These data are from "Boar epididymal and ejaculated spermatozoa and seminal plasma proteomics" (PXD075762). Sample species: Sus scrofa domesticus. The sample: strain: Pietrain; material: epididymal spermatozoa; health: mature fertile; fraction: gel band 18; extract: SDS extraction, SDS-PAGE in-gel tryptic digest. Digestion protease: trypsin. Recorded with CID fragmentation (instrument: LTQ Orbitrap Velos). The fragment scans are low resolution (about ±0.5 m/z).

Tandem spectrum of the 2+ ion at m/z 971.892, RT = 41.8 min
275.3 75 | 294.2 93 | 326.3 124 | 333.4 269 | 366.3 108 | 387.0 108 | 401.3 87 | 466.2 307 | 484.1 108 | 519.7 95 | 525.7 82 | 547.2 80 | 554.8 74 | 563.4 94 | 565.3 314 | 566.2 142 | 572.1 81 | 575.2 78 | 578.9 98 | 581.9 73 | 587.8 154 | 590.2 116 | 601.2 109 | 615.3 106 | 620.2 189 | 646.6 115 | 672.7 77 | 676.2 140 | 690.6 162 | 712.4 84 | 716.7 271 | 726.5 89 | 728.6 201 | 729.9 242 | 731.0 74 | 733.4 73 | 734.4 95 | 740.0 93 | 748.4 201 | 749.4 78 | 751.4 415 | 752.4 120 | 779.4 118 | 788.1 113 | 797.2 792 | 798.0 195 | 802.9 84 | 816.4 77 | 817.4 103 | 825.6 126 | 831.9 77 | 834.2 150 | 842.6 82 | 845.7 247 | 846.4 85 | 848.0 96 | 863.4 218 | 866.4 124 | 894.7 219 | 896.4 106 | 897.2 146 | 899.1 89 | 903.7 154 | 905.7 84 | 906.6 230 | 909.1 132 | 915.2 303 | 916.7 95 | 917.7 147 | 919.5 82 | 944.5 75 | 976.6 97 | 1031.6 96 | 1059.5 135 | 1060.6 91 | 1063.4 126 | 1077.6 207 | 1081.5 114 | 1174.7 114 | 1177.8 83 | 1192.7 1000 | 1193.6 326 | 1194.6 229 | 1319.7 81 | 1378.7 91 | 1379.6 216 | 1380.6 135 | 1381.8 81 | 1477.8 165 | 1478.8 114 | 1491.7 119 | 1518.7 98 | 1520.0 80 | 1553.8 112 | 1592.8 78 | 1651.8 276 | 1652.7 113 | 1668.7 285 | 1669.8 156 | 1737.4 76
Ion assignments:
1192.7 → b10
797.2 → b13++
751.4 → y6
1193.6 → b10 M+1
565.3 → y5
466.2 → y4
1668.7 → y14
863.4 → b7
1077.6 → b9
748.4 → b6
620.2 → b5
1477.8 → b12
1669.8 → y14 M+1
903.7 → y15++
566.2 → y5 M+1
1059.5 → b9-H2O
866.4 → y7
752.4 → y6 M+1
1491.7 → y13-NH3
1478.8 → b12 M+1
976.6 → b8
563.4 → b4
294.2 → y2
1060.6 → b9-H2O M+1
1378.7 → b11
846.4 → b7-NH3
749.4 → b6 M+1
1592.8 → b13
816.4 → b14-H2O++
275.3 → b2
733.4 → y6-H2O
Likeliest peptide: HHC[+57.0215]QGKDLTDWVDGC[+57.0215]D, 99%
Modified residues: carbamidomethylation on C3 and carbamidomethylation on C15
Formula: C79H115N25O29S2
Monoisotopic mass: 1941.7734 Da
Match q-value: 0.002
Observed mass: 1941.769 Da
Cleavage: one end was not made by the enzyme
Order not fixed by the main ion series: C3-Q4, C15-D16